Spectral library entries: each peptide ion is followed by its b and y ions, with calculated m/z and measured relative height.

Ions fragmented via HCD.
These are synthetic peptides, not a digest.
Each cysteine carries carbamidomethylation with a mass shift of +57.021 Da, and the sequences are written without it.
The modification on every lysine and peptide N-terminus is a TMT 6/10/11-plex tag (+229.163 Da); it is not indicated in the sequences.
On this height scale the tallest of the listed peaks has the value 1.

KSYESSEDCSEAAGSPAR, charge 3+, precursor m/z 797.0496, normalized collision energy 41
[175.12,0.330] = y1|[294.22,0.090] = b1^2|[337.73,0.160] = b2^2|[343.21,0.150] = y3|[419.27,0.190] = b3^2|
[430.24,0.100] = y4|[483.79,0.460] = b4^2|[487.26,0.280] = y5|[527.30,0.300] = b5^2|[558.30,0.340] = y6|
[570.82,0.170] = b6^2|[587.43,0.090] = b1|[629.34,0.630] = y7|[635.34,0.250] = b7^2|[692.85,1.000] = b8^2|
[758.38,0.190] = y8|[772.87,0.200] = b9^2|[816.38,0.190] = b10^2|[837.52,0.040] = b3|[845.41,0.350] = y9|
[880.91,0.220] = b11^2|[916.42,0.150] = b12^2|[951.94,0.050] = b13^2|[966.57,0.120] = b4|[980.45,0.040] = b14^2|
[1005.44,0.400] = y10|[1053.60,0.030] = b5|[1108.01,0.140] = b17^2|[1120.47,0.160] = y11|[1249.51,0.110] = y12|
[1336.54,0.110] = y13|[1384.70,0.040] = b8|[1423.58,0.110] = y14

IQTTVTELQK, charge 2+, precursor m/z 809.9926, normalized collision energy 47
[343.25,1.000] = b1|[376.28,0.480] = y1|[471.31,0.690] = b2|[504.33,0.230] = y2|[572.36,0.330] = b3|
[617.42,0.140] = y3|[673.41,0.370] = b4|[746.46,0.060] = y4|[772.48,0.140] = b5|[847.51,0.060] = y5|
[873.52,0.100] = b6|[946.58,0.030] = y6|[1002.57,0.060] = b7

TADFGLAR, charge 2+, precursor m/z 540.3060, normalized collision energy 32
[175.12,0.370] = y1|[246.16,0.030] = y2|[331.22,0.080] = b1|[402.26,0.050] = b2|[416.26,0.030] = y4|
[517.28,0.870] = b3|[563.33,1.000] = y5|[664.35,0.050] = b4|[678.36,0.050] = y6|[721.37,0.370] = b5|
[749.39,0.100] = y7|[834.46,0.300] = b6|[905.49,0.210] = b7

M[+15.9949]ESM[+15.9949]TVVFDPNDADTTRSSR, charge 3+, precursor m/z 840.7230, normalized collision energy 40
[175.12,0.100] = y1|[262.15,0.020] = y2|[303.67,0.020] = y5^2|[349.18,0.060] = y3|[354.19,0.290] = y6^2|
[377.21,0.030] = b1|[411.71,0.020] = y7^2|[447.23,0.360] = y8^2|[504.74,0.040] = y9^2|[505.28,0.010] = y4|
[506.25,0.020] = b2|[561.76,0.030] = y10^2|[593.28,0.040] = b3|[610.29,1.000] = y11^2|[707.38,0.070] = y6|
[740.32,0.020] = b4|[741.33,0.010] = y13^2|[822.41,0.020] = y7|[840.40,0.070] = y15^2|[841.36,0.030] = b5|
[893.44,0.040] = y8|[940.43,0.010] = b6|[1219.57,0.070] = y11

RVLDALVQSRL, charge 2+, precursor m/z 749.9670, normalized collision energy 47
[132.10,0.033] = y1|[288.20,0.078] = y2|[375.24,0.078] = y3|[386.27,0.500] = b1|[392.75,0.444] = b5^2|
[449.29,0.356] = b6^2|[485.34,0.100] = b2|[498.82,0.111] = b7^2|[503.29,0.056] = y4|[557.33,0.033] = y10^2|
[562.85,0.078] = b8^2|[598.42,0.133] = b3|[602.36,0.100] = y5|[684.42,0.067] = b10^2|[713.45,1.000] = b4|
[715.45,0.044] = y6|[784.49,0.433] = b5|[786.48,0.533] = y7|[897.57,0.311] = b6|[901.51,0.167] = y8|
[996.64,0.111] = b7|[1014.59,0.044] = y9|[1113.66,0.078] = y10|[1124.70,0.033] = b8|[1211.73,0.078] = b9

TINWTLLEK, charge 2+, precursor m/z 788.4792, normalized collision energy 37
[331.22,1.000] = b1|[376.28,0.840] = y1|[444.30,0.540] = b2|[505.32,0.590] = y2|[558.34,0.880] = b3|
[618.40,0.620] = y3|[731.49,0.510] = y4|[744.42,0.430] = b4|[832.53,0.630] = y5|[845.47,0.620] = b5|
[958.56,0.460] = b6|[1018.61,0.350] = y6|[1071.64,0.340] = b7|[1132.66,0.430] = y7|[1200.68,0.270] = b8|
[1245.74,0.210] = y8

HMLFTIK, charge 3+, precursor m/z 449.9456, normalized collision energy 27
[184.12,0.010] = b1^2|[245.18,0.070] = y2^2|[249.64,0.210] = b2^2|[295.71,0.050] = y3^2|[306.18,0.430] = b3^2|
[367.23,0.330] = b1|[369.24,0.040] = y4^2|[376.28,1.000] = y1|[379.71,0.220] = b4^2|[430.24,0.130] = b5^2|
[489.36,0.570] = y2|[498.27,0.500] = b2|[590.41,0.440] = y3|[611.35,0.400] = b3|[737.48,0.170] = y4|
[758.42,0.080] = b4|[859.47,0.040] = b5

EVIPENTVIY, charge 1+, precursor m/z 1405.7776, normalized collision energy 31
[359.21,0.210] = b1|[458.28,0.750] = b2|[571.37,1.000] = b3|[668.42,0.030] = b4|[797.46,0.100] = b5|
[835.42,0.060] = y7|[911.50,0.130] = b6|[1012.55,0.210] = b7|[1111.62,0.210] = b8|[1224.70,0.140] = b9

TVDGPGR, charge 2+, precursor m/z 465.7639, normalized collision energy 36
[175.12,0.150] = y1|[329.19,0.030] = y3|[331.22,0.090] = b1|[386.21,1.000] = y4|[430.29,0.060] = b2|
[545.31,0.640] = b3|[600.31,0.040] = y6|[602.33,0.190] = b4|[756.41,0.060] = b6

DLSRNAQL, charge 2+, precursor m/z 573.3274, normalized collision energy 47
[132.10,0.150] = y1|[260.16,0.040] = y2|[345.20,1.000] = b1|[351.21,0.300] = b4^2|[408.23,0.160] = b5^2|
[443.75,0.080] = b6^2|[445.24,0.050] = y4|[458.28,0.640] = b2|[507.78,0.080] = b7^2|[545.31,0.530] = b3|
[601.34,0.030] = y5|[688.37,0.460] = y6|[801.46,0.510] = y7

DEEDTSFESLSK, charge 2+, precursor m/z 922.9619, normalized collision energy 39
[345.20,0.690] = b1|[376.28,0.570] = y1|[463.31,0.680] = y2|[474.24,0.420] = b2|[576.39,0.210] = y3|
[603.28,0.300] = b3|[663.42,0.430] = y4|[718.31,1.000] = b4|[792.47,0.160] = y5|[819.36,0.210] = b5|
[906.39,0.260] = b6|[939.53,0.120] = y6|[1026.57,0.100] = y7|[1053.46,0.110] = b7|[1127.61,0.150] = y8|
[1182.50,0.240] = b8|[1242.64,0.050] = y9|[1269.53,0.150] = b9|[1371.68,0.030] = y10|[1382.62,0.030] = b10|
[1469.65,0.030] = b11|[1500.73,0.020] = y11

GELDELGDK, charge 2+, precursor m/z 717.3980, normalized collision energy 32
[287.19,0.090] = b1|[376.28,1.000] = y1|[416.23,0.320] = b2|[491.30,0.070] = y2|[529.32,0.140] = b3|
[548.32,0.320] = y3|[644.35,0.770] = b4|[661.41,0.240] = y4|[773.39,0.370] = b5|[790.45,0.490] = y5|
[886.47,0.210] = b6|[905.48,0.180] = y6|[943.49,0.080] = b7|[1018.56,0.160] = y7|[1058.52,0.660] = b8|
[1147.60,0.040] = y8